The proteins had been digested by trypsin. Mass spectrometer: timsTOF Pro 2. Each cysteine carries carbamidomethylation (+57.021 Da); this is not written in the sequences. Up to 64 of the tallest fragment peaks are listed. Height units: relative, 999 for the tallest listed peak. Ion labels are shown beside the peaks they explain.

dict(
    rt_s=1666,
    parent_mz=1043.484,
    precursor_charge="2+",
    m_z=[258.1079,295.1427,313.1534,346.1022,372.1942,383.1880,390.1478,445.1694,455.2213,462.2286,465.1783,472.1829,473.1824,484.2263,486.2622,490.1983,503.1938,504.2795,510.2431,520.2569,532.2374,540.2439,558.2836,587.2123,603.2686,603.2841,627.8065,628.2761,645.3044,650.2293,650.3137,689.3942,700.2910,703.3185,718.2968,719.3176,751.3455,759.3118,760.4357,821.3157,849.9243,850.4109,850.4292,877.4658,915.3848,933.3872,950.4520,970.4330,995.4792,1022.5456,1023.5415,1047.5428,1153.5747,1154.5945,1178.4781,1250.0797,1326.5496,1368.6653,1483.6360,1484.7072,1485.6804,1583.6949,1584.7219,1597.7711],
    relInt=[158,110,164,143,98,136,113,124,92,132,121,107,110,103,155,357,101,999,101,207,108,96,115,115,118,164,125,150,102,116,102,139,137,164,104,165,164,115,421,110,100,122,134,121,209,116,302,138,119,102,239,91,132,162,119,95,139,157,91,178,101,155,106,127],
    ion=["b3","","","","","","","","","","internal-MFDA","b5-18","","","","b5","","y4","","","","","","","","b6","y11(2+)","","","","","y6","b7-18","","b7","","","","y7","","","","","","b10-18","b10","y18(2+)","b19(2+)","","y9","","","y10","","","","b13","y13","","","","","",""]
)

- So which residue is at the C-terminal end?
  Lysine, written K.

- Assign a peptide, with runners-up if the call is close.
  ADAMTLDGGTMFDAGKPPYK (prob. 0.99)

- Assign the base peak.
  What appears at m/z 504.2795 is y4, namely the last 4 residues (PPYK), charge 1+.

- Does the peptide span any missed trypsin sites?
  None present.